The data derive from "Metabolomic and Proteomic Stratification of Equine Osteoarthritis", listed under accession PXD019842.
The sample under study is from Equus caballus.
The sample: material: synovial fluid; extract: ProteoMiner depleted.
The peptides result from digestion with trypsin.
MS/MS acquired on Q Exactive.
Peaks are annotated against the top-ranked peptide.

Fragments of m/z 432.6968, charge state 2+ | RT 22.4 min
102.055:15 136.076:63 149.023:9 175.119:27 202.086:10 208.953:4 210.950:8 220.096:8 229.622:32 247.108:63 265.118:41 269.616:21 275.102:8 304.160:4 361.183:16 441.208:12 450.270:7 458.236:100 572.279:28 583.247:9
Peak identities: 102.055 a1 | 136.076 Imm-Y | 175.119 y1 | 229.622 y4(2+) | 265.118 a2 | 275.102 b2-H2O | 304.160 y2 | 361.183 y3 | 441.208 y4-NH3 | 458.236 y4 | 572.279 y5
Proposed peptide: EYNPGER
Match confidence: 99%
Chemical formula: C36H53N11O14 | Calculated mass: 863.3773 Da | Precursor mass error: +2.0 ppm | Intensity explained: 71% | Bonds covered: 5 of 6 | Protein: C4a anaphylatoxin (LOC100059239, A0A9L0R7H5) | Order taken from the database: E1-Y2